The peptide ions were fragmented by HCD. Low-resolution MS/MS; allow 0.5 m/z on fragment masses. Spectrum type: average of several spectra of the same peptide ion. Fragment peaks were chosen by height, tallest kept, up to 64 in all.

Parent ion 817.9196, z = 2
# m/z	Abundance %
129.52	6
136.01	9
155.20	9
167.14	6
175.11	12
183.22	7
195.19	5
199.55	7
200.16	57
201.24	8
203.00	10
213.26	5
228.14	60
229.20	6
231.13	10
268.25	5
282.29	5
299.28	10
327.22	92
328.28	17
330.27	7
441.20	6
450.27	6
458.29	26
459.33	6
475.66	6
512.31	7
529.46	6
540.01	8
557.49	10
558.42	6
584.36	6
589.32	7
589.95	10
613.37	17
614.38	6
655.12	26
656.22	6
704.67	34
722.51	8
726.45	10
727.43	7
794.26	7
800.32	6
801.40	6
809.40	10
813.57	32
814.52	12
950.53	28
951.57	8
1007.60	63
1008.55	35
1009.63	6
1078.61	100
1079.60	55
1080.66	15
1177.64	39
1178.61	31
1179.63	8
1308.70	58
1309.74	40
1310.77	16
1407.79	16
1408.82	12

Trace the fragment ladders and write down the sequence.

Given a precursor m/z of 817.9196 and a charge of 2+, the neutral mass equals 1633.825 Da.

Stepping through the y ions from the C-terminus, beginning from water plus a proton (19.018):
y1 175.11: +156.09 = R
y(n) 450.27: +275.16 = possibly F + K/Q, or K/Q + M(+15.99) (order not shown)
y(n) 613.37: +163.10 = Y
y(n) 726.45: +113.08 = L/I
y(n) 813.57: +87.12 = S
y(n) 950.53: +136.96 = H
y(n) 1007.60: +57.07 = G
y(n) 1078.61: +71.01 = A
y(n) 1177.64: +99.03 = V
y(n) 1308.70: +131.06 = M
y(n) 1407.79: +99.09 = V
The gap from the last y ion to the whole peptide (MH+) is 227.04, which corresponds to possibly A + R, or K/Q + V, or L/I + N (order not shown)

b series, N-terminal residue first, counted from a proton (1.007):
b2 228.14: +227.13 = possibly A + R, or K/Q + V, or L/I + N (order not shown)
b3 327.22: +99.08 = V
b4 458.29: +131.07 = M
b5 557.49: +99.20 = V

Combined: [227.13 Da]VMVAGHSLY[275.16 Da]R. These steps give only the mass of each gap. Leu and Ile weigh the same, so both are written L.

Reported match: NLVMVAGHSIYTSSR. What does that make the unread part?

The gap of 227.13 is NL, calculated 227.127.
The gap of 275.16 is TSS, calculated 275.112.
The whole peptide comes to 1633.825 Da, against 1633.825 measured.

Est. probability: 99%
What each peak is:
- 136.01: imm(Y)
- 175.11: y1
- 200.16: a2
- 228.14: b2
- 299.28: a3
- 327.22: b3
- 441.20: b4-NH3
- 450.27: y4
- 458.29: b4
- 459.33: b4 isotope
- 529.46: a5
- 540.01: y10^2+
- 557.49: b5
- 589.32: y11^2+
- 613.37: y5
- 614.38: y5 isotope
- 655.12: y12^2+
- 704.67: y13^2+
- 726.45: y6
- 813.57: y7
- 814.52: y7 isotope
- 950.53: y8
- 951.57: y8 isotope
- 1007.60: y9
- 1008.55: y9 isotope
- 1078.61: y10
- 1079.60: y10 isotope
- 1177.64: y11
- 1178.61: y11 isotope
- 1308.70: y12
- 1309.74: y12 isotope
- 1407.79: y13
- 1408.82: y13 isotope